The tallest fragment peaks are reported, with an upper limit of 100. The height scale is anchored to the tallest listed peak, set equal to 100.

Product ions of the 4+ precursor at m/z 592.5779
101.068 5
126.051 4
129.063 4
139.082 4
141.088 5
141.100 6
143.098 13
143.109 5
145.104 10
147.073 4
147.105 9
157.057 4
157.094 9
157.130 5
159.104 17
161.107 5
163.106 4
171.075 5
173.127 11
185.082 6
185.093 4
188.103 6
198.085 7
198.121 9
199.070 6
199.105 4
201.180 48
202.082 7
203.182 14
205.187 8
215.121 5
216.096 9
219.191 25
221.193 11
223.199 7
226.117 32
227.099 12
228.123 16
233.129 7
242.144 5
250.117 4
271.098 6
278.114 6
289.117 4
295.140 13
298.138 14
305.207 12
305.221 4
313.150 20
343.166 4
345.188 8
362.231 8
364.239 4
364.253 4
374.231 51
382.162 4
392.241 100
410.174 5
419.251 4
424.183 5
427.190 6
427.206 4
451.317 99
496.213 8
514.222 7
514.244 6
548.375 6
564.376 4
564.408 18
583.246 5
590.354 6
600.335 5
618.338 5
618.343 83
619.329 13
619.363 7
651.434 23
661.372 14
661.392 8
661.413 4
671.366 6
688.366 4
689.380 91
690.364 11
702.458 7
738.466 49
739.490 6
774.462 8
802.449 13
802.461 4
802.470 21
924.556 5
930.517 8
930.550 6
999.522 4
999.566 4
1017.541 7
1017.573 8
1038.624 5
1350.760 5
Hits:
#1 (itraq8)-SPEALQSPQSNSVSSLK(itraq8) (firm)
Elemental formula: C87[13C]14H171N27[15N]2O35; Theoretical neutral mass: 2366.2903 Da; Backbone bonds with an ion: 12 of 16; Protein match: Stem-specific protein (Ahy_B09g100169, A0A444XX06); Protein positions: 12-28; Protein's organism: Arachis hypogaea; Precursor neutral mass: 2366.282 Da; Residues the ladder does not order: P2-E3, P8-S10, S12-V13
Fragment assignments: {"b1": 392.241, "y1": 451.317, "b4": 689.380, "y9-H2O++": 618.343, "y4": 738.466, "int. PQ": 226.117, "y3": 651.434, "int. QSP": 313.150, "y2": 564.408, "int. PEA": 298.138, "int. QSP-H2O": 295.140, "int. QS": 216.096, "b6": 930.517, "a5": 774.462, "int. PQSNS": 514.222, "int. SN": 202.082, "b7": 1017.541, "a3": 590.354, "b4-H2O": 671.366, "int. QS-CO": 188.103, "int. PQSN": 427.190, "b3": 618.338, "b3-H2O": 600.335, "y6": 924.556, "y7": 1038.624, "y10": 1350.760, "b5": 802.461, "b7-H2O": 999.522, "a1": 364.253, "int. SP": 185.093}

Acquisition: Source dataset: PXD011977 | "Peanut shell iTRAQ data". The material is from Arachis hypogaea. Sample conditions: run type: fraction series; material: shell; extract: high-pH reversed-phase peptide fraction; itraq channels: mixed treatment conditions. Proteins were proteolysed with trypsin. MS instrument: TripleTOF 5600.